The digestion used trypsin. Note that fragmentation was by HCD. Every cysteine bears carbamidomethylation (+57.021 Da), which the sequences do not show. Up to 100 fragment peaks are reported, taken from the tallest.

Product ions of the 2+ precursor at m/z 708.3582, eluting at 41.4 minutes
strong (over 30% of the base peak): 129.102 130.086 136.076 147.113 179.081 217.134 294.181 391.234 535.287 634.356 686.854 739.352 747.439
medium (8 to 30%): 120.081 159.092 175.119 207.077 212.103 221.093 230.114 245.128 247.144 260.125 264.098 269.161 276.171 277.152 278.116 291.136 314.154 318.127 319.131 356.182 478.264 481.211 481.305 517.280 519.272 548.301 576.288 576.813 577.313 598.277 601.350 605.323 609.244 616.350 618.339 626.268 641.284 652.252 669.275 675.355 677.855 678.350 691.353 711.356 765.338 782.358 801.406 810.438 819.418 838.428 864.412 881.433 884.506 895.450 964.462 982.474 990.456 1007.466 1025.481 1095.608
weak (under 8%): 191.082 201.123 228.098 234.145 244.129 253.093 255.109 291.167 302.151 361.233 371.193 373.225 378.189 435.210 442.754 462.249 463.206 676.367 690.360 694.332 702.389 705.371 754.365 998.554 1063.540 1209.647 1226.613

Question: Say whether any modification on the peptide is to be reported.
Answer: Yes, the peptide is modified: carbamylation on the N-terminus.

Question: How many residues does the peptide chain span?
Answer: The peptide has 13 residues.

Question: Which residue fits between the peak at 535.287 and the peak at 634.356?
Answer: The difference is 99.069, which corresponds to valine (V), residue mass 99.068.

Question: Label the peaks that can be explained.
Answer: 147.113 [y(1) +K], 294.181 [y(2) +F], 391.234 [y(3) +P], 478.264 [y(4) +S], 535.287 [y(5) +G], 634.356 [y(6) +V], 747.439 [y(7) +I], 884.506 [y(8) +H], 442.754 [y(8)++], 548.301 [y(10)++ +PN], 576.813 [y(11)++ +G], 1209.647 [y(12) +G], 605.323 [y(12)++], 207.077 [b(1) +(carb)-Y], 264.098 [b(2) +G], 669.275 [b(6)], 782.358 [b(7) +I], 881.433 [b(8) +V], 1025.481 [b(10) +GS], 129.102 [y(1)-H2O], 130.086 [y(1)-NH3], 276.171 [y(2)-H2O], 277.152 [y(2)-NH3], 373.225 [y(3)-H2O], 517.280 [y(5)-H2O], 616.350 [y(6)-H2O], 652.252 [b(6)-NH3], 765.338 [b(7)-NH3], 1007.466 [b(10)-H2O], 179.081 [a(1)], 641.284 [a(6)], 754.365 [a(7)], 212.103 [internal PN], 217.134 [internal PF-CO], 244.129 [internal VGS], 245.128 [internal PF], 462.249 [internal PNHI], 618.339 [internal PNHIVG], 120.081 [imm(F)], 136.076 [imm(Y)], 577.313 [y(11)++ isotope]

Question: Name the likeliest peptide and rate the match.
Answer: (carb)-YGGPNHIVGSPFK (99%)